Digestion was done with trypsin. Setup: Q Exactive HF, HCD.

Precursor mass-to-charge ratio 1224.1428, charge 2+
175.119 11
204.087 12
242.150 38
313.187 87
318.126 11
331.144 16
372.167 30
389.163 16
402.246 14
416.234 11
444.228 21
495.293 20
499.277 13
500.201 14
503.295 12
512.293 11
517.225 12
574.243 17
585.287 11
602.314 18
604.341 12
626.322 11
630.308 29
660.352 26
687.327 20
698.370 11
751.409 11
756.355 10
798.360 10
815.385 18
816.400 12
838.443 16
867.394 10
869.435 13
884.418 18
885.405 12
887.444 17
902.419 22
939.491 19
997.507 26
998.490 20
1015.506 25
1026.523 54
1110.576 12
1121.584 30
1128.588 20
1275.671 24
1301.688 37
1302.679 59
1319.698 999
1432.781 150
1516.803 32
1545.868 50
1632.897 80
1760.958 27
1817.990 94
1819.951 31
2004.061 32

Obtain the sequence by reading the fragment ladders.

The 2+ precursor ion, m/z 1224.1428, has neutral mass 2446.271 Da.

y series, reading in from the C-terminus, initial value water plus a proton (19.018):
y1 175.119: +156.101 = R
y ion 402.246: +227.127 = maybe A + R, or L/I + N, or Q + V; order not shown
y ion 503.295: +101.049 = T
y ion 604.341: +101.046 = T
y ion 751.409: +147.068 = F
y ion 838.443: +87.034 = S
y ion 939.491: +101.048 = T
y ion 1026.523: +87.032 = S
y ion 1319.698: +293.175 = maybe H + R; order not shown
y ion 1432.781: +113.083 = L/I
y ion 1545.868: +113.087 = L/I
y ion 1632.897: +87.029 = S
y ion 1760.958: +128.061 = Q
y ion 1817.990: +57.032 = G
y ion 2004.061: +186.071 = W
Final y -> MH+: 443.22 = a gap (residues unknown)

Reading from the N-terminal end, the b series starts at a proton (1.007):
b2 242.150: +241.143 = maybe L/I + Q; order not shown
b3 313.187: +71.037 = A
b4 444.228: +131.041 = M
b5 630.308: +186.080 = W
b6 687.327: +57.019 = G
b7 815.385: +128.058 = Q
b8 902.419: +87.034 = S
b9 1015.506: +113.087 = L/I
b10 1128.588: +113.082 = L/I

These steps get as far as [241.143 Da]AMWGQSLL[293.175 Da]STSFTT[227.127 Da]R, leaving the gaps open. L is written for L/I.

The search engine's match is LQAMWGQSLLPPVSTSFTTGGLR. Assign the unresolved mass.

The gap of 241.143 is LQ, calculated 241.143.
The gap of 293.175 is PPV, calculated 293.174.
The gap of 227.127 is GGL, calculated 227.127.
Its calculated mass is 2446.268 Da, and the precursor gives 2446.271.

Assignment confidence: near certain
Marked peaks: y(1) = 175.119, y(4) = 402.246, y(5) = 503.295, y(6) = 604.341, y(7) = 751.409, y(8) = 838.443, y(9) = 939.491, y(10) = 1026.523, y(13) = 1319.698, y(13)^2+ = 660.352, y(14) = 1432.781, y(15) = 1545.868, y(16) = 1632.897, y(17) = 1760.958, y(18) = 1817.990, y(19) = 2004.061, b(2) = 242.150, b(3) = 313.187, b(4) = 444.228, b(5) = 630.308, b(6) = 687.327, b(7) = 815.385, b(8) = 902.419, b(9) = 1015.506, b(10) = 1128.588, y(13)-H2O = 1301.688, y(13)-NH3 = 1302.679, b(7)-NH3 = 798.360, b(8)-H2O = 884.418, b(10)-H2O = 1110.576, a(4) = 416.234, a(5) = 602.314, int MW = 318.126, int QAM = 331.144, int WGQ = 372.167, int AMW = 389.163, int QAMW = 517.225